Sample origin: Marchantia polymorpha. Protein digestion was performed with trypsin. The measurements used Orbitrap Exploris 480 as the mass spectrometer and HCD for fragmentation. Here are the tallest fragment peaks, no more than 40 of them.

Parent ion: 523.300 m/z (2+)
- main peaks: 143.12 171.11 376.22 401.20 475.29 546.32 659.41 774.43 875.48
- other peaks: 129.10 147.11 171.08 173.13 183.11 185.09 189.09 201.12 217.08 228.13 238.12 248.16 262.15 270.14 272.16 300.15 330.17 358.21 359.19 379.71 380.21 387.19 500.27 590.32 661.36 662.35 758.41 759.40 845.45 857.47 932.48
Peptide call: AVTDLAVQTK [good]
Calculated monoisotopic mass: 1044.5815 Da
Bond coverage: 8 of 9
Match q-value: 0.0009
Protein match: Uncharacterized protein (AXG93_399s1250, A0A176WL04)
Neutral mass: 1044.585 Da
Peak assignments: 129.10 is y1-H2O | 143.12 is a2 | 147.11 is y1 | 171.11 is b2 | 173.13 is int. VT-CO | 183.11 is int. VT-H2O | 189.09 is int. TD-CO | 201.12 is int. VT | 217.08 is int. TD | 228.13 is int. VQ | 248.16 is y2 | 272.16 is b3 | 300.15 is int. DLA | 330.17 is int. TDL | 358.21 is y3-H2O | 359.19 is y3-NH3 | 376.22 is y3 | 387.19 is b4 | 401.20 is int. TDLA | 475.29 is y4 | 500.27 is b5 | 546.32 is y5 | 659.41 is y6 | 774.43 is y7 | 857.47 is y8-H2O | 875.48 is y8